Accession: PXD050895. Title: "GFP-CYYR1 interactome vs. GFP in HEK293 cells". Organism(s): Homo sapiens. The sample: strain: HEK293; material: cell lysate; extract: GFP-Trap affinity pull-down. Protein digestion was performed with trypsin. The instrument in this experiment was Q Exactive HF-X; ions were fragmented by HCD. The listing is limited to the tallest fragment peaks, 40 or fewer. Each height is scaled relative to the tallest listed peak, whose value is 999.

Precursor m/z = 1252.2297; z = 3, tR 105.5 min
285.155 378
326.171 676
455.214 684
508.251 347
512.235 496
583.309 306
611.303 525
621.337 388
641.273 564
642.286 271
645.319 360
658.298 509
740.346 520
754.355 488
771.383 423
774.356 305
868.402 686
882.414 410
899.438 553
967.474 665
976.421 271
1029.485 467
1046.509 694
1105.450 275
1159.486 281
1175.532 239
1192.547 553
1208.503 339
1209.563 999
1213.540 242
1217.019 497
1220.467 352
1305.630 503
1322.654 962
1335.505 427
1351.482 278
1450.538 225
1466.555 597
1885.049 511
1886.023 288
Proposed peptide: NGIQNMLQFYIPEVEGVEQVMDDESDEKEANSP
Estimated confidence: very likely
Mods: none; Matched intensity: 71%; Bond coverage: 13 of 32; From protein: NFU1 iron-sulfur cluster scaffold homolog, mitochondrial (NFU1, Q9UMS0); Location: 222-254; Residues whose order the peaks leave open: N1-I3, Q4-M6, P12-V20, S25-D26, K28-P33
Fragment annotation: 285.155 b3+ | 326.171 PEV internal | 455.214 PEVE internal | 512.235 PEVEG internal | 611.303 PEVEGV internal | 641.273 b6-NH3+ | 645.319 y6+ | 658.298 b6+ | 754.355 b7-NH3+ | 771.383 b7+ | 774.356 y7+ | 882.414 b8-NH3+ | 899.438 b8+ | 976.421 y9+ | 1029.485 b9-NH3+ | 1046.509 b9+ | 1105.450 y10+ | 1159.486 y21-H2O++ | 1192.547 b10-NH3+ | 1208.503 y22-NH3++ | 1209.563 b10+ | 1217.019 y22++ | 1305.630 b11-NH3+ | 1322.654 b11+ | 1335.505 y12+ | 1466.555 y13+